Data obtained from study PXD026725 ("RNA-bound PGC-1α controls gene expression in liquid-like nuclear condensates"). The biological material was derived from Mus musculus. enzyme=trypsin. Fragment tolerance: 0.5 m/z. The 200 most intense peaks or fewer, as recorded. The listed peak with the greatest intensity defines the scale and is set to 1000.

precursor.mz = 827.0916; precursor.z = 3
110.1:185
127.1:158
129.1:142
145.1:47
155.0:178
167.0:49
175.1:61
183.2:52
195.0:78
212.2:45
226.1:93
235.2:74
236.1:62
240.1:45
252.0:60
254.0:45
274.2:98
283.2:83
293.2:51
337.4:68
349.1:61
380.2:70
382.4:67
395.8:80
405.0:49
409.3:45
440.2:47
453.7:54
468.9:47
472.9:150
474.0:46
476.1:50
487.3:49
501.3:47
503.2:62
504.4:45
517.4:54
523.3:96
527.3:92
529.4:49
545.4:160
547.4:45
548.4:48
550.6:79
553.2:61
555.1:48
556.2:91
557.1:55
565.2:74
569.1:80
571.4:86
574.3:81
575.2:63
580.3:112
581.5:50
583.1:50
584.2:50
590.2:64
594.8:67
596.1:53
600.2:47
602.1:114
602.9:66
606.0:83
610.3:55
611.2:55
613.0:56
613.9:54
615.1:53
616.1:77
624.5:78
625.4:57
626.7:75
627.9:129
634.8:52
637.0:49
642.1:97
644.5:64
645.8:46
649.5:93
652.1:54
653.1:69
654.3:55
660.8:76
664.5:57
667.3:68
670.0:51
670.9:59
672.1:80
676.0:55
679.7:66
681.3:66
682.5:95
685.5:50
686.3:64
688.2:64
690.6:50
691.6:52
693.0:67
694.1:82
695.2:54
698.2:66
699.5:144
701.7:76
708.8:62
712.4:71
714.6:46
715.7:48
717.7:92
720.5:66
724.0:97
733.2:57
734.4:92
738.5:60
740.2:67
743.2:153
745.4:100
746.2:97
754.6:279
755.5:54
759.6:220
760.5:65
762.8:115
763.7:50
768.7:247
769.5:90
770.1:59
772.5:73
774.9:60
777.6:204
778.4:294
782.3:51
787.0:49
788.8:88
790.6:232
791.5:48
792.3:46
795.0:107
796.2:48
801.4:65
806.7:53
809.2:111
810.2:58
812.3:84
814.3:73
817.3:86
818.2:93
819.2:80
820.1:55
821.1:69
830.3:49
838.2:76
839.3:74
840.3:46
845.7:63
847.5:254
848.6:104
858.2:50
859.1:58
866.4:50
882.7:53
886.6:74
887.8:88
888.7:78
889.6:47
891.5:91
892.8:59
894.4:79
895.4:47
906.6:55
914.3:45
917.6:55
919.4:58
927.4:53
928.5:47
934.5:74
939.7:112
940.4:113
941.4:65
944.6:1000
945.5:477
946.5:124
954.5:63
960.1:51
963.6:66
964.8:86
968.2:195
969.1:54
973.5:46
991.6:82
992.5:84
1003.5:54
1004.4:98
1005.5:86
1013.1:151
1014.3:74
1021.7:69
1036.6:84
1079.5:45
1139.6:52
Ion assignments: 175.1 (y1) | 523.3 (y5) | 580.3 (y6) | 790.6 (y8) | 395.8 (y8(2+)) | 847.5 (y9) | 944.6 (y10) | 472.9 (y10(2+)) | 939.7 (y20(2+)) | 968.2 (y21(2+)) | 1036.6 (y22(2+)) | 724.0 (y23(3+)) | 155.0 (b2) | 545.4 (b6) | 699.5 (b8) | 627.9 (b14(2+)) | 768.7 (b17(2+)) | 817.3 (b18(2+)) | 527.3 (b6-H2O) | 778.4 (b9-H2O) | 759.6 (b17-H2O(2+)) | 127.1 (a2) | 226.1 (a3) | 110.1 (imm H) | 791.5 (y8+i) | 848.6 (y9+i) | 945.5 (y10+i)
Likeliest peptide: GPVGPHGPPGKDGTSGHPGPIGPPGPR, probability 0.99
Molecular formula: C109H167N35O32; Calculated mass: 2478.2516 Da; Precursor mass error: +0.5 ppm; Cleavages seen: 13 of 26; Source protein: Collagen alpha-1(III) chain (Col3a1, P08121); Species: Mus musculus; Precursor neutral mass: 2478.253 Da; Residues whose order the peaks leave open: G1-P2, V3-G4, P9-T14, S15-H17, P20-I21, P23-P26